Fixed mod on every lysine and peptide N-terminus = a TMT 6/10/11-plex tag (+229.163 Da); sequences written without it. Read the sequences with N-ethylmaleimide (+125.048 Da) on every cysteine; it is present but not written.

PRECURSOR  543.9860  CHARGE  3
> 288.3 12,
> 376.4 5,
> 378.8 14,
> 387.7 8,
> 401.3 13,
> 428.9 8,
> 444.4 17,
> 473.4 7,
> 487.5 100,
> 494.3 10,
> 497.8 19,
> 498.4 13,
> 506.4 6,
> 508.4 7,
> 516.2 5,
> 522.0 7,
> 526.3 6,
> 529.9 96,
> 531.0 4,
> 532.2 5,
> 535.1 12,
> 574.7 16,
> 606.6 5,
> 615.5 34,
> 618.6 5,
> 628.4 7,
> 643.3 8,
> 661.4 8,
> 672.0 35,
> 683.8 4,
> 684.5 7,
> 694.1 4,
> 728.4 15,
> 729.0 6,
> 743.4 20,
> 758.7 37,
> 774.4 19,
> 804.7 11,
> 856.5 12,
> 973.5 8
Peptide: EGGTSILDNLLLR
ID confidence: 99%
Modifications: only the fixed ones | Precursor error: +3.8 ppm | Intensity explained: 37% | Source protein: Atrial natriuretic peptide receptor 2 (Npr2, Q6VVW5) | Position in protein: 792-804 | Taxon: Mus musculus | Neutral mass: 1628.936 Da | Residues whose order the peaks leave open: E1-G3, T4-S5, N9-L10
What each peak is: 288.3 y2; 378.8 b6-H2O^2; 387.7 b6^2; 401.3 y3; 428.9 y7^2; 444.4 b7^2; 473.4 b3; 615.5 b10^2; 628.4 y5; 643.3 b5-H2O; 661.4 b5; 672.0 b11^2; 728.4 b12^2; 743.4 y6; 774.4 b6; 856.5 y7

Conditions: Sampled organism(s): Mus musculus. Tissue homogenized with TCEP and iodoacetamide or NEM alkylation, LysC/trypsin digestion, C18 SPE; nanoLC C18 180 min gradient, data-dependent MS/MS on Orbitrap (Fusion/Velos), some experiments with TMT SPS-MS3 quantitation. Proteins were proteolysed with trypsin. Instrument: LTQ Orbitrap Velos; fragmentation: CID. Fragment masses are of low resolution, good to about 0.5 m/z.